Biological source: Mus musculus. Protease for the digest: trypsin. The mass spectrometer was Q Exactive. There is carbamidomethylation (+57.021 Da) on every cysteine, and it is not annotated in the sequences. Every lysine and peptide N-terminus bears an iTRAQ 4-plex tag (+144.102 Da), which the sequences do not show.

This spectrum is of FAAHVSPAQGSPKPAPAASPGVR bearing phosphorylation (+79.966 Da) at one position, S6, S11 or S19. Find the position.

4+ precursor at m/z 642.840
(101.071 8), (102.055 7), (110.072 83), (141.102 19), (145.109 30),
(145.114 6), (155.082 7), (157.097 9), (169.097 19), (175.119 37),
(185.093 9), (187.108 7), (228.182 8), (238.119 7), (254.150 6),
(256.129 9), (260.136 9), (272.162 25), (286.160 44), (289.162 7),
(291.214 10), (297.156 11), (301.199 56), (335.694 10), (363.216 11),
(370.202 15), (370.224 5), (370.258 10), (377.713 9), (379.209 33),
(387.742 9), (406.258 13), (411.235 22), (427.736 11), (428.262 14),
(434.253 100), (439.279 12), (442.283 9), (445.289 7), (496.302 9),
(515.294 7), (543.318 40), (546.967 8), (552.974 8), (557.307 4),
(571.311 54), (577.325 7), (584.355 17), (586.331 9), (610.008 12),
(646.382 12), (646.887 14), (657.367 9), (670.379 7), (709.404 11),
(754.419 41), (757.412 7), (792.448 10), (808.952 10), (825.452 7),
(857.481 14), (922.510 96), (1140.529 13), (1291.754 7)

The ions b6(2+) at 379.209, b7(2+) at 427.736 and b6 at 757.412 fit S11 and not S6. There is a fit between y12(2+) at 646.382, y8 at 754.419 and y10 at 922.510 and S11, and none between y12(2+) at 646.382, y8 at 754.419 and y10 at 922.510 and S19. S11 is the site: FAAHVSPAQGS[+79.9663]PKPAPAASPGVR.

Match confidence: very high, 99%
Fragment assignments:
101.071	Q immonium
110.072	H immonium
141.102	internal-PA-CO
145.109	tag ion
155.082	internal-PG
157.097	internal-GV
169.097	internal-PA
175.119	y1
185.093	internal-SP
187.108	internal-VS
238.119	internal-SPA-H2O
254.150	internal-PGV
256.129	internal-SPA
286.160	b4(2+)
297.156	internal-PAQ
335.694	b5(2+)
363.216	b2
370.202	b6-H2O(2+)
370.258	internal-PK
377.713	y8(2+)
379.209	b6(2+)
406.258	a3
411.235	y4-NH3
427.736	b7(2+)
428.262	y4
434.253	b3
515.294	y5
543.318	a4
571.311	b4
586.331	y6
646.382	y12(2+)
646.887	y12(2+) iso1
657.367	y7
670.379	b5
709.404	y14-H3PO4(2+)
754.419	y8
757.412	b6
808.952	y16-H3PO4(2+)
825.452	y9
857.481	y17-H3PO4(2+)
922.510	y10
1291.754	y12